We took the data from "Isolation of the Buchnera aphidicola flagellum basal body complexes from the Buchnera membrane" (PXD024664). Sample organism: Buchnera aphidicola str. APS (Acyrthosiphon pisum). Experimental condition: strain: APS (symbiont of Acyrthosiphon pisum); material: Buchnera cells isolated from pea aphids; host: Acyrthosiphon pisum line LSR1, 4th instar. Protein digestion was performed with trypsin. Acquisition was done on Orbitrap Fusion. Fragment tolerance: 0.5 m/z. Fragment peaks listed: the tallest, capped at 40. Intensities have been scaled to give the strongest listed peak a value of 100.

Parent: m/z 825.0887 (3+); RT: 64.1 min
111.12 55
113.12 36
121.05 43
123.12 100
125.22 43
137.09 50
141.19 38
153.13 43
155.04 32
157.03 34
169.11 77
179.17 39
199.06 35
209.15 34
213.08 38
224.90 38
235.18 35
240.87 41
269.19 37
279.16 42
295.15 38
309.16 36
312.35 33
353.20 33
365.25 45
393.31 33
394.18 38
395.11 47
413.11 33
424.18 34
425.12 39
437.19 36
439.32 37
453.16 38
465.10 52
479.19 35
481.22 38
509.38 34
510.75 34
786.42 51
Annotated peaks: 786.42 -> y7
Top hit: VMSMVDSVLLVVDALDGPMPQTR (prob. 60%); or anything else (prob. 40%)
Precursor neutral mass: 2472.244 Da